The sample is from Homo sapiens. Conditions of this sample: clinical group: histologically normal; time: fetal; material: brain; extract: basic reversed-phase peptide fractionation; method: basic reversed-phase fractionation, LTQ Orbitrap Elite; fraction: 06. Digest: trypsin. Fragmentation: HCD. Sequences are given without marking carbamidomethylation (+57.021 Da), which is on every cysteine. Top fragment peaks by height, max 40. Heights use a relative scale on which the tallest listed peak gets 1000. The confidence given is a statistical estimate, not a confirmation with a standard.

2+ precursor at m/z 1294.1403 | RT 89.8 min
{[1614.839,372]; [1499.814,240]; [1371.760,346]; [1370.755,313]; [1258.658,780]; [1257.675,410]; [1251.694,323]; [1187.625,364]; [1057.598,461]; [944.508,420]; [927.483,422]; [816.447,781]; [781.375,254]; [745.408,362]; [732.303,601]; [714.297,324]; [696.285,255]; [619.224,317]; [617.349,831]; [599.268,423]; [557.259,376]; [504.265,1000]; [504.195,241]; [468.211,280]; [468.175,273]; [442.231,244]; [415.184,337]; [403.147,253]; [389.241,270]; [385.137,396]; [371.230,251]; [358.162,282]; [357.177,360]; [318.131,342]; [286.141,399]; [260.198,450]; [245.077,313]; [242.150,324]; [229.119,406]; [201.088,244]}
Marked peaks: y2 +LK = 260.198, y3 +E = 389.241, y4 +D = 504.265, y5 +I = 617.349, y6 +Q = 745.408, y7 +A = 816.447, y8 +Q = 944.508, y9 +L = 1057.598, y11 +AE = 1257.675, y12 +I = 1370.755, y13 +Q[+0.9840] = 1499.814, y14 +D = 1614.839, b2 +LD = 229.119, b3 +G = 286.141, b4 +E = 415.184, b7 +TTD = 732.303, y3-H2O = 371.230, y8-NH3 = 927.483, b6-H2O = 599.268, b7-H2O = 714.297, internal AE = 201.088, internal LQ = 242.150, internal DQ[+0.9840] = 245.077, internal TTD = 318.131, internal DLQ = 357.177, internal DQ[+0.9840]I = 358.162, internal DGET = 403.147, internal AELQ = 442.231, y12 13C = 1371.760
Match: LDGETTDLQDQ[+0.9840]IAELQAQIDELK - 85%; alternatively LDGETTDLQDQIAELQAQIDELK with an M+1 precursor - 10%
The 1 Da shift has two readings: isotope or deamidation.
Modifications: deamidation on Q11; Chemical formula: C109H179N27O45; Theoretical neutral mass: 2586.2548 Da; Error: +4.3 ppm; Explained intensity: 75%; Source protein: Myosin-10 (MYH10, P35580); Protein's organism: Homo sapiens; Order not fixed by the main ion series: L1-D2, T5-D7, L8-Q9, A13-E14, L22-K23